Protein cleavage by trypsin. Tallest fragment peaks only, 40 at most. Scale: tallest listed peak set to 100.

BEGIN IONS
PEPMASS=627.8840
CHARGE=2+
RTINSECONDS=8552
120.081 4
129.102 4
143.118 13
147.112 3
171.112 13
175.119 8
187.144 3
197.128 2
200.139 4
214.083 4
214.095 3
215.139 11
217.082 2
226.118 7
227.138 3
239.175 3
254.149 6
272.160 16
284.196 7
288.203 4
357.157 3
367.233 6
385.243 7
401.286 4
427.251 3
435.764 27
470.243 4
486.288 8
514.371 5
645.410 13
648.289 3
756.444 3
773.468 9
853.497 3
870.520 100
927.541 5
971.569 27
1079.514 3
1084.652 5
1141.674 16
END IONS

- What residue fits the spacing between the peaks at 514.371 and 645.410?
  Delta = 131.039; match: methionine (M) (residue mass 131.040).

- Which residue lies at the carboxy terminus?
  It is arginine (R).

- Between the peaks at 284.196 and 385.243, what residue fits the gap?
  The gap equals 101.047 and corresponds to threonine (T), which has a residue mass of 101.048.

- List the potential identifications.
  IGITPQMLILR
Est. probability: 99%

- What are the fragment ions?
  y1 at 175.119, y2 at 288.203, y3 at 401.286, y4 at 514.371, y5 at 645.410, y6 at 773.468, y7 at 870.520, y7^2+ at 435.764, y8 at 971.569, y8^2+ at 486.288, y9 at 1084.652, y10 at 1141.674, b2 at 171.112, b3 at 284.196, b4 at 385.243, y6-NH3 at 756.444, y7-NH3 at 853.497, y7-NH3^2+ at 427.251, b4-H2O at 367.233, a2 at 143.118, int(IT-CO) at 187.144, int(IT-H2O) at 197.128, int(IT) at 215.139, int(PQ) at 226.118, int(GIT-H2O) at 254.149, int(GIT) at 272.160, int(PQM) at 357.157, int(PQML) at 470.243

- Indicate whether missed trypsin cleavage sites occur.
  Missed sites: 0.

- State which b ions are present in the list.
  b2, b3 and b4.